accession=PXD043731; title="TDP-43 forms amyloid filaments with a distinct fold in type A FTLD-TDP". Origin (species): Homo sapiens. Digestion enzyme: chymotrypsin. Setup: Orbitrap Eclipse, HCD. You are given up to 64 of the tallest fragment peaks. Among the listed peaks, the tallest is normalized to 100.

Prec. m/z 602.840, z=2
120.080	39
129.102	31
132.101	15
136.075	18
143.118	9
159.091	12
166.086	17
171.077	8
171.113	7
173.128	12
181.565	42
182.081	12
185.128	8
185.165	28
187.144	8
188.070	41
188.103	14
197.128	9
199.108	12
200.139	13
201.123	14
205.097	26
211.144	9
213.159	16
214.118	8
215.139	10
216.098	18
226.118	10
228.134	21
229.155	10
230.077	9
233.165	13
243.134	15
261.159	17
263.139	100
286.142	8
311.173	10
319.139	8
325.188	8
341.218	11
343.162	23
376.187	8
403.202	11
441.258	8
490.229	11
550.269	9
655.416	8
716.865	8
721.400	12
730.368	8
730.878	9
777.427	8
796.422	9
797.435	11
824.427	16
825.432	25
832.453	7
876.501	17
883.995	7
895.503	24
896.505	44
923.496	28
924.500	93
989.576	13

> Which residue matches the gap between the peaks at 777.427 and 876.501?
The gap is 99.074, which matches valine (V), residue mass 99.068.

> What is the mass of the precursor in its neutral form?
Neutral mass: 1203.665 Da; formula: (m/z − 1.00728) × 2.

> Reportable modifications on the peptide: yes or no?
No, there is none to report.

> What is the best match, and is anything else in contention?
{"NTIVKVFPTW": "99%"}

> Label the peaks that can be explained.
- 120.080: imm. F
- 159.091: imm. W
- 188.103: a2+
- 205.097: y1+
- 216.098: b2+
- 311.173: b3-H2O+
- 403.202: y3+
- 441.258: b8-H2O++
- 550.269: y4+
- 655.416: b6+
- 777.427: y6+
- 876.501: y7+
- 989.576: y8+

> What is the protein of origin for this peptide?
Ethanolaminephosphotransferase 1 (SELENOI, Q9C0D9), residues 38 to 47.